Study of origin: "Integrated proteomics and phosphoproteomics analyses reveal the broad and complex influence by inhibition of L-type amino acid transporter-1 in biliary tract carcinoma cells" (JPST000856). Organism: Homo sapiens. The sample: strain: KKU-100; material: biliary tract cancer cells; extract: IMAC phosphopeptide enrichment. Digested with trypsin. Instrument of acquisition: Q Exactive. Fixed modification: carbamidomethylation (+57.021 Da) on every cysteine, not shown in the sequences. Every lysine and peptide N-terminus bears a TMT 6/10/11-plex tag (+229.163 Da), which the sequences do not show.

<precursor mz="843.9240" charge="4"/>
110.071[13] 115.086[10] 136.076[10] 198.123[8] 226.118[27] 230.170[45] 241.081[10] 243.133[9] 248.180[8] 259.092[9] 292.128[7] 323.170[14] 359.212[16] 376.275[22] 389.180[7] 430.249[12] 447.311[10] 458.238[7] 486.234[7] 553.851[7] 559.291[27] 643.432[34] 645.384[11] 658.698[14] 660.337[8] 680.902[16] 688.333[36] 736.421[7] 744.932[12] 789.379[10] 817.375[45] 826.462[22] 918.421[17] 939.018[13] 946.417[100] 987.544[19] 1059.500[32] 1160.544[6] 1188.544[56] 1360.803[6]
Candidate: EAEEEELEIPPQYQAGGS(ph)GIHRPVAK, 0.99
Modifications: phosphorylation on S18 | Molecular formula: C139[13C]8H233N36[15N]2O50P | Calculated mass: 3371.6804 Da | Explained intensity: 94% | Backbone bonds with an ion: 12 of 25 | Source protein: RRP12-like protein (RRP12, Q5JTH9) | Protein's organism: Homo sapiens | Residues the ladder does not order: I9-S18, G19-R22, P23-V24
Labelled peaks:
110.071[13] [Imm-H] 115.086[10] [?] 136.076[10] [Imm-Y] 198.123[8] [internal PQ-CO] 226.118[27] [internal PQ] 230.170[45] [intact tag] 241.081[10] [internal EE-H2O] 243.133[9] [internal EL] 248.180[8] [?] 259.092[9] [internal EE] 292.128[7] [internal QY] 323.170[14] [internal PPQ] 359.212[16] [b1] 376.275[22] [y1] 389.180[7] [internal PQY] 430.249[12] [b2] 447.311[10] [y2] 458.238[7] [?] 486.234[7] [internal PPQY] 553.851[7] [y8++] 559.291[27] [b3] 643.432[34] [y4] 645.384[11] [y11-H3PO4++] 658.698[14] [?] 660.337[8] [a4] 680.902[16] [y12-H3PO4++] 688.333[36] [b4] 736.421[7] [?] 744.932[12] [y13-H3PO4++] 789.379[10] [a5] 817.375[45] [b5] 826.462[22] [y14-H3PO4++] 918.421[17] [a6] 939.018[13] [y16-H3PO4++] 946.417[100] [b6] 987.544[19] [y17-H3PO4++] 1059.500[32] [b7] 1160.544[6] [a8] 1188.544[56] [b8] 1360.803[6] [y12-H3PO4]